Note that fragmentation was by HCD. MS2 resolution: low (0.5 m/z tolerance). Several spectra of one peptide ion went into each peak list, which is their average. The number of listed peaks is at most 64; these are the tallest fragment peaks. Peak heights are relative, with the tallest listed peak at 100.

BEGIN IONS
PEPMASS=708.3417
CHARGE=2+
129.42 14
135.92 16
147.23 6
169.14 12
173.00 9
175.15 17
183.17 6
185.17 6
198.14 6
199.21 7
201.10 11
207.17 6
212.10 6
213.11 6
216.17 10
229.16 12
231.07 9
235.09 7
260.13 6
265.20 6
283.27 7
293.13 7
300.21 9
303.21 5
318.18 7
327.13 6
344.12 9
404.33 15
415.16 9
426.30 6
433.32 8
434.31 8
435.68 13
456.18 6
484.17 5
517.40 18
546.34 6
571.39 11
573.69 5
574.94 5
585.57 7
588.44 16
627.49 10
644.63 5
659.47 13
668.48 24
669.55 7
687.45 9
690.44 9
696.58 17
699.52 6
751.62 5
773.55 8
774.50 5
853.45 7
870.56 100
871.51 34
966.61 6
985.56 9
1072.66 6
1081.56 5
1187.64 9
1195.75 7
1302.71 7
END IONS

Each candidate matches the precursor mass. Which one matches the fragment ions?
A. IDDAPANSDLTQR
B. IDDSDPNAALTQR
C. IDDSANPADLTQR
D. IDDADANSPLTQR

Answer B: IDDSDPNAALTQR.

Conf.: very strong
Fragment annotation: 175.15 = y1 | 201.10 = a2 | 229.16 = b2 | 303.21 = y2 | 344.12 = b3 | 404.33 = y3 | 435.68 = y8²⁺ | 517.40 = y4 | 546.34 = b5 | 571.39 = y5-NH3 | 588.44 = y5 | 659.47 = y6 | 699.52 = precursor-H2O²⁺ | 773.55 = y7 | 774.50 = y7+i | 853.45 = y8-NH3 | 870.56 = y8 | 871.51 = y8+i | 985.56 = y9 | 1072.66 = y10 | 1187.64 = y11 | 1302.71 = y12